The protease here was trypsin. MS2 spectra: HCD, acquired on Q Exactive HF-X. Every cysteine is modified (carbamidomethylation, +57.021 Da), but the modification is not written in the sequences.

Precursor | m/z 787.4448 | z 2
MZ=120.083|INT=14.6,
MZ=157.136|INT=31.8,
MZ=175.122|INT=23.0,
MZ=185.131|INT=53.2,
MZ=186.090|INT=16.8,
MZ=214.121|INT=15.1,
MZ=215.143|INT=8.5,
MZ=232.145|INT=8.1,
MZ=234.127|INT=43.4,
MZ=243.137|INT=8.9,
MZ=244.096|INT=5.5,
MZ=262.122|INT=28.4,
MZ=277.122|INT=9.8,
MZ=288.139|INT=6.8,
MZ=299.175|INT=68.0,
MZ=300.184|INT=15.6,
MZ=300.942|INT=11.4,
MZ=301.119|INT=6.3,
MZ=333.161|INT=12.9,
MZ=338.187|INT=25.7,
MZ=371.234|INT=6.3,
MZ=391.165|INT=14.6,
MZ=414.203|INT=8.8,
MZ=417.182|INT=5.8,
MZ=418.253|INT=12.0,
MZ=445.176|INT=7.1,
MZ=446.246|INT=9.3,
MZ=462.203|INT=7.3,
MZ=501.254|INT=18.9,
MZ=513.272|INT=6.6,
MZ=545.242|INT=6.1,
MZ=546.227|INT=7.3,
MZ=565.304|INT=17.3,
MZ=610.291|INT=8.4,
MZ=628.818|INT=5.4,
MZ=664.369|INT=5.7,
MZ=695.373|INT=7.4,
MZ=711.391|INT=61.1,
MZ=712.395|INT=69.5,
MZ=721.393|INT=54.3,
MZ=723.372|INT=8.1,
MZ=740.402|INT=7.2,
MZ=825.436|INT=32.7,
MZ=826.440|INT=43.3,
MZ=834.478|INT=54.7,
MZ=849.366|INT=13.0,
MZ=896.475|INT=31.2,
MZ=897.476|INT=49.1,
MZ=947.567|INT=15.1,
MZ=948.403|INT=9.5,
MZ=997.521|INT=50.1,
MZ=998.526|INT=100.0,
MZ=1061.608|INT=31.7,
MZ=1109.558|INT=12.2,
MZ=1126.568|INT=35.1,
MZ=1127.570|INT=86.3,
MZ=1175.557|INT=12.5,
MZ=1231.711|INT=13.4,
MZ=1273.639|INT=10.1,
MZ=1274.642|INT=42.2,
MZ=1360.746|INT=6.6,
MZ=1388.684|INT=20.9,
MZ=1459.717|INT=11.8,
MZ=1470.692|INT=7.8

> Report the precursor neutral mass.
Taking the proton mass 1.00728 off the m/z and then multiplying by 2 gives 1572.875 Da.

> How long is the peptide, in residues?
Residue count: 15.

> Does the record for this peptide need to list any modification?
The answer is no.

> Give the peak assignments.
175.122 -> y1 | 214.121 -> b2 | 446.246 -> y4-H2O | 513.272 -> b5 | 565.304 -> y5 | 610.291 -> b6-NH3 | 664.369 -> y6 | 721.393 -> y7 | 723.372 -> b7-NH3 | 740.402 -> b7 | 834.478 -> y8 | 947.567 -> y9 | 1061.608 -> y10 | 1231.711 -> y12 | 1360.746 -> y13

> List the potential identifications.
VNEGLNIIGVTTSTR (secure)
Likely also present: IANFETANPLYYR [z=2] - 185.131 -> b2 | 299.175 -> b3 | 338.187 -> y2 | 501.254 -> y3 | 711.391 -> y5 | 825.436 -> y6 | 896.475 -> y7 | 997.521 -> y8 | 1126.568 -> y9 | 1273.639 -> y10